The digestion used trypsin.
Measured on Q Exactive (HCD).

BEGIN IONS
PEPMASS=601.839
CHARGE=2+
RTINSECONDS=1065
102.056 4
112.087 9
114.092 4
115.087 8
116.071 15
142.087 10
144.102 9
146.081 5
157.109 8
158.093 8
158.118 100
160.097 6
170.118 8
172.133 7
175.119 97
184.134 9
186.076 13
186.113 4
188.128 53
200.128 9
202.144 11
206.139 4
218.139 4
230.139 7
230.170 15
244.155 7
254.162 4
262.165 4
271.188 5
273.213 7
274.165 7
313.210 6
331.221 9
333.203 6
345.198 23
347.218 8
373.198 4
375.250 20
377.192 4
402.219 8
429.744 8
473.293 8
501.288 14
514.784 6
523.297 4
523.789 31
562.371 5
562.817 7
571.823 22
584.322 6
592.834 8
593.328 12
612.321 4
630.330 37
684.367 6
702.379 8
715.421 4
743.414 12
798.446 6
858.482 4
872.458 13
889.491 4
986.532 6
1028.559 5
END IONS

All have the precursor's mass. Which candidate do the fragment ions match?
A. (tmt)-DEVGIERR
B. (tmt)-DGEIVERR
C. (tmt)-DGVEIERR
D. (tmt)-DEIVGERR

The answer is (tmt)-DGVEIERR, option C.

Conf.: 99%
Explained peaks: immonium E = 102.056, immonium R-NH3 = 112.087, y1-H2O = 157.109, y1-NH3 = 158.093, y1 = 175.119, intact tag = 230.170, y2-H2O = 313.210, y2 = 331.221, b1 = 345.198, b2 = 402.219, y7²⁺ = 429.744, a3 = 473.293, b3 = 501.288, b7²⁺ = 514.784, precursor-H2O²⁺ = 592.834, precursor-NH3²⁺ = 593.328, b4-H2O = 612.321, b4 = 630.330, a5 = 715.421, b5 = 743.414, y7 = 858.482, b6 = 872.458, b7 = 1028.559